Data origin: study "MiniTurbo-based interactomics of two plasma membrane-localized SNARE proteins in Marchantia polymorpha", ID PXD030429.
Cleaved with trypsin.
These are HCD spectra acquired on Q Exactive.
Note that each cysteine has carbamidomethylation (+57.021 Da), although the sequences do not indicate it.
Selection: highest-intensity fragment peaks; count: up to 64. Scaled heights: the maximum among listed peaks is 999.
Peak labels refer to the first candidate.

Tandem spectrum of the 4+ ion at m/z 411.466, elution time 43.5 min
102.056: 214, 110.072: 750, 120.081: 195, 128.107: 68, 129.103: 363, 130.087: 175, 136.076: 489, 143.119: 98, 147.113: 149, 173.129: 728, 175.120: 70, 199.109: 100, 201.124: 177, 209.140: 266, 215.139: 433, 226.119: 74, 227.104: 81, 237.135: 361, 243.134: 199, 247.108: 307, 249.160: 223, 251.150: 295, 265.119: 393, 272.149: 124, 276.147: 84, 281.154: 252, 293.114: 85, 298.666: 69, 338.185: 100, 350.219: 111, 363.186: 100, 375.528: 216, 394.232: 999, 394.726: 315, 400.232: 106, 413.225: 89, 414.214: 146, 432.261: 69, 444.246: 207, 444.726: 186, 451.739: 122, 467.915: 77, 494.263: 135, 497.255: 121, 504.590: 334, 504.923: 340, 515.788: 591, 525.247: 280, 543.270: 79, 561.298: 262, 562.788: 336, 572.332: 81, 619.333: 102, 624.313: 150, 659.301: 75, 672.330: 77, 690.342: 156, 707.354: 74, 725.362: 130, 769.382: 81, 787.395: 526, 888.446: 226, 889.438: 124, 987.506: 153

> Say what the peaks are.
147.113 y1; 432.261 y3; 561.298 y4; 281.154 y4++; 690.342 y5; 787.395 y6; 888.446 y7; 444.726 y7++; 987.506 y8; 494.263 y8++; 562.788 y9++; 375.528 y9+++; 619.333 y10++; 413.225 y10+++; 243.134 b2; 129.103 y1-H2O; 130.087 y1-NH3; 272.149 y4-H2O++; 672.330 y5-H2O; 769.382 y6-H2O; 215.139 a2; 338.185 internal HVT; 350.219 internal LHV; 414.214 internal YLH; 102.056 imm E; 110.072 imm H; 136.076 imm Y

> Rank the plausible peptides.
IEYLHVTPEEREK
Chance of being right: 0.99

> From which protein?
Chloride channel protein (Mp_3g25240, A0AAF6B4L8), residues 708 to 720 (other genes whose proteins hold it: 1).

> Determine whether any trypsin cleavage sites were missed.
n = 1; after R11.

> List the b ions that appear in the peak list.
b2.